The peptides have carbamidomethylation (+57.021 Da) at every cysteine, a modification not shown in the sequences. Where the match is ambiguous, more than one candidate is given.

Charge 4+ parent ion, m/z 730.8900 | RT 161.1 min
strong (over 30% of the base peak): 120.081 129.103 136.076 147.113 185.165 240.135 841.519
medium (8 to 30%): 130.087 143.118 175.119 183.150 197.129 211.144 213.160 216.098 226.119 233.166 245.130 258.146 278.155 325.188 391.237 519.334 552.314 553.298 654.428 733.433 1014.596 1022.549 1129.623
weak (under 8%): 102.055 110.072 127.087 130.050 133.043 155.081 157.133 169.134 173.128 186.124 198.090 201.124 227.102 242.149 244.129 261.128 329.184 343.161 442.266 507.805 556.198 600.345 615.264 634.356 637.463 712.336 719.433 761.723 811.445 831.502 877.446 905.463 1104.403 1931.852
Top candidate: VLMEKEFPGFLENQKDPLAVDKIMK with an M+1 precursor
ID confidence: favoured, 75%
Other candidates: VLMEKEFPGFLEN[Deamidated]QKDPLAVDKIMK - outside chance, 10%; VLMEKEFPGFLENQ[Deamidated]KDPLAVDKIMK - outside chance, 5%
Taxon: Homo sapiens
Marked peaks (first sequence):
147.113 y1
278.155 y2
391.237 y3
519.334 y4
634.356 y5
733.433 y6
1014.596 y9
507.805 y9^2
1129.623 y10
213.160 b2
877.446 b7
129.103 y1-H2O
130.087 y1-NH3
261.128 y2-NH3
185.165 a2
102.055 imm(E)
120.081 imm(F)

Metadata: Derived from Homo sapiens. The sample: material: primary fibroblasts; treatment: untreated control; extract: nuclear protein fraction; method: LC-MS/MS Q Exactive, data-dependent, label-free. The protein sample was treated with trypsin for digestion. Fragmentation used: HCD.